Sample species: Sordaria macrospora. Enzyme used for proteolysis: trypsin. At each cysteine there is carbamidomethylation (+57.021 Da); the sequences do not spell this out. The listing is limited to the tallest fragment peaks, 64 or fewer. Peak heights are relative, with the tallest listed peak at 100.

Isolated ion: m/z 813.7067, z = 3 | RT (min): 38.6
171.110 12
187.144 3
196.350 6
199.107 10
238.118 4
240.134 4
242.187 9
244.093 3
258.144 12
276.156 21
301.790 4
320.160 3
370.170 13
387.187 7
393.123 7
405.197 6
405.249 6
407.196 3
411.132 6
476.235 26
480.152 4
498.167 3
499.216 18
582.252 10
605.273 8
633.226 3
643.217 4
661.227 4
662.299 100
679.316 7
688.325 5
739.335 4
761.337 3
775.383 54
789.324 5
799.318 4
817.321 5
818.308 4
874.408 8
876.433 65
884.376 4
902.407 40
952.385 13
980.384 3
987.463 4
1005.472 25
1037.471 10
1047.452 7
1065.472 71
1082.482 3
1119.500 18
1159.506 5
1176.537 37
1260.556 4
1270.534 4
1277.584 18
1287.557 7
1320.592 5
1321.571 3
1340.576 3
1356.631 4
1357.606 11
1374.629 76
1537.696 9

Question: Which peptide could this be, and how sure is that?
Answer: IKYSCSYYPTGNETLGEAEEK (99%)

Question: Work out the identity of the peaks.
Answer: 662.299: y6 | 1374.629: y13 | 1065.472: b8 | 876.433: y8 | 775.383: y7 | 902.407: b7 | 1176.537: y11 | 476.235: y4 | 1005.472: y9 | 276.156: y2 | 1277.584: y12 | 499.216: internal-PTGNE | 370.170: internal-PTGN | 258.144: y2-H2O | 1357.606: y13-NH3 | 1037.471: a8 | 199.107: internal-PT | 242.187: b2 | 1537.696: y14 | 605.273: y5 | 874.408: a7 | 679.316: y13-NH3++ | 393.123: internal-YSC-H2O | 387.187: y3-H2O | 1047.452: b8-H2O | 411.132: internal-YSC | 405.249: b3 | 405.197: y3 | 1320.592: b11 | 1159.506: y11-NH3 | 987.463: y9-H2O | 1356.631: y13-H2O | 1260.556: y12-NH3 | 498.167: internal-YSCS | 244.093: internal-NE | 1082.482: b19++

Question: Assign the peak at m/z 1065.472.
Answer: The signal at m/z 1065.472 corresponds to b8, namely the first 8 residues (IKYSCSYY), charge 1+.

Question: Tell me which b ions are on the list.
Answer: b2, b3, b7, b8, b11 and b19.

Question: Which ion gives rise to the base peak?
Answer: That's y6 at m/z 662.299, in other words the last 6 residues (GEAEEK), charge 1+.

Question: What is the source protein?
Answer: Uncharacterized protein (SMACR_04504, A0A8S9A058), residues 156 to 176.